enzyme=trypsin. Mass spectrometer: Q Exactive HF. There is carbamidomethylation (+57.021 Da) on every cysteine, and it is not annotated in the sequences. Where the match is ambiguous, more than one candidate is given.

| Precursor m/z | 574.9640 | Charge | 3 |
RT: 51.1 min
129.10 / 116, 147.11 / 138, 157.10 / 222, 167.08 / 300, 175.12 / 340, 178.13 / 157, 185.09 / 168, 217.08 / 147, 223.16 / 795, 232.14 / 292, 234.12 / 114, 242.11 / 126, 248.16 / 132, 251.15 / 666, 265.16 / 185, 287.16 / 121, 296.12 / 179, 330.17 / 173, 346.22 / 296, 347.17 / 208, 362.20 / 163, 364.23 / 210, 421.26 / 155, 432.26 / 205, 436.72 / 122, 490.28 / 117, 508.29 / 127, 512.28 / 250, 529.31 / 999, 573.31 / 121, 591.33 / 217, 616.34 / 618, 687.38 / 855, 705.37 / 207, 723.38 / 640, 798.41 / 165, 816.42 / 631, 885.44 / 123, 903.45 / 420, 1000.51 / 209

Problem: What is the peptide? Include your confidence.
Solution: {"HIIGSTNPSEASPGSIR": 0.99}

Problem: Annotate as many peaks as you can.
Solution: 157.10 (int PS-CO), 167.08 (int PS-H2O), 175.12 (y1), 185.09 (int PS), 217.08 (int SE), 223.16 (a2), 242.11 (int SPG), 251.15 (b2), 265.16 (y5 2+), 346.22 (b3-H2O), 364.23 (b3), 421.26 (b4), 432.26 (y4), 490.28 (b5-H2O), 508.29 (b5), 512.28 (y5-NH3), 529.31 (y5), 591.33 (b6-H2O), 616.34 (y6), 687.38 (y7), 705.37 (b7-H2O), 723.38 (b7), 798.41 (y8-H2O), 816.42 (y8), 885.44 (y9-H2O), 903.45 (y9), 1000.51 (y10)

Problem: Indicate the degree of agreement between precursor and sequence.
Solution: Computed m/z 574.9638, giving +0.3 ppm error.

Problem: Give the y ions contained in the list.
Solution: y1, y4, y5, y6, y7, y8, y9 and y10.